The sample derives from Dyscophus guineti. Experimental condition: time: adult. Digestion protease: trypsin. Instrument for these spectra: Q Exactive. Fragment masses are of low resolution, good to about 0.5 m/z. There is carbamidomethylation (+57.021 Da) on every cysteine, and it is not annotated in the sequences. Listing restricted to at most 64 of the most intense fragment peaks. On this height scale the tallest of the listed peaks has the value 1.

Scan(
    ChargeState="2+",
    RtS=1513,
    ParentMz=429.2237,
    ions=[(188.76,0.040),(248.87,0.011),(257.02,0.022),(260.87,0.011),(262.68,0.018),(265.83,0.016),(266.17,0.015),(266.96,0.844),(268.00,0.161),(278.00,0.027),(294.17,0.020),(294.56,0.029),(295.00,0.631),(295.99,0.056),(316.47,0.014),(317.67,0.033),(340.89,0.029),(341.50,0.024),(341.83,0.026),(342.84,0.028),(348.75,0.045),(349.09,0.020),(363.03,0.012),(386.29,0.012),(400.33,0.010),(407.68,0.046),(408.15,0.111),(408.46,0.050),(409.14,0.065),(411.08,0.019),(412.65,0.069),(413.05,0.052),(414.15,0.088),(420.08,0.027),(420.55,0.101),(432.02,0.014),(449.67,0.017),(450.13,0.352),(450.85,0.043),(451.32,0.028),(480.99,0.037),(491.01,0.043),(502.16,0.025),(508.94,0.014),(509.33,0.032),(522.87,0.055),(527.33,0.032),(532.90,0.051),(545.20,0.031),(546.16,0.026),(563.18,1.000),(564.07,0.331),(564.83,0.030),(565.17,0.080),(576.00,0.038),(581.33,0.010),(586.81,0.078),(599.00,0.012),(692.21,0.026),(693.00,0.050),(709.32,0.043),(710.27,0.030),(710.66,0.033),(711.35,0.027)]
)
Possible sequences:
- FFITSDK (confidence 0.98)
Modifications: none
Precursor error: -0.3 ppm
Bond coverage: 3 of 6
Source protein: PRIT domain-containing protein (A0AAU7BBB6)
Observed mass: 856.433 Da
Stretches of unproven order: S5-K7
Peaks accounted for: 349.09 [y3 +SDK], 450.13 [y4 +T], 563.18 [y5 +I], 295.00 [b2 +FF], 408.15 [b3 +I], 509.33 [b4 +T], 545.20 [y5-H2O], 266.96 [a2], 564.07 [y5 isotope]